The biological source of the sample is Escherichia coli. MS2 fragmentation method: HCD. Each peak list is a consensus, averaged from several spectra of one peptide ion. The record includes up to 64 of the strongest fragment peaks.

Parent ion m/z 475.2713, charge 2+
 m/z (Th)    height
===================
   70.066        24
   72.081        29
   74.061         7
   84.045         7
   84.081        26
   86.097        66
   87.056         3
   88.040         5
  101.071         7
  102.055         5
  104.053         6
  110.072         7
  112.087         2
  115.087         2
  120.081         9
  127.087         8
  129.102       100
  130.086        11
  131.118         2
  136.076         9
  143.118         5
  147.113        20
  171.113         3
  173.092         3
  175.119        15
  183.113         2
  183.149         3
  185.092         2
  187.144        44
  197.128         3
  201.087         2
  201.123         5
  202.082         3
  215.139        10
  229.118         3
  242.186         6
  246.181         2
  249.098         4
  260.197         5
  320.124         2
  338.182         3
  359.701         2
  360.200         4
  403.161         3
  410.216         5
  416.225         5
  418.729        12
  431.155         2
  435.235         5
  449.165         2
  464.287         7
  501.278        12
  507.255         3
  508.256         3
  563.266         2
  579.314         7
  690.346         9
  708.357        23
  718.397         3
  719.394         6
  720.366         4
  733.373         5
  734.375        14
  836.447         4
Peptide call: LKEN[Deamidated]GFIK
Confidence: 99%
Molecular formula: C44H72N10O13
Bonds covered: 6 of 7
Organism: Escherichia coli
Fragment matches: {"84.045": "immonium E-18", "84.081": "immonium K-17", "86.097": "immonium L/I", "102.055": "immonium E", "120.081": "immonium F", "129.102": "y1-18", "130.086": "y1-17", "147.113": "y1", "242.186": "b2", "260.197": "y2", "320.124": "internal-N[Deamidated]GF", "410.216": "y7-17^2+", "418.729": "y7^2+", "449.165": "internal-EN[Deamidated]GF", "464.287": "y4", "579.314": "y5", "690.346": "b6", "708.357": "y6", "836.447": "y7"}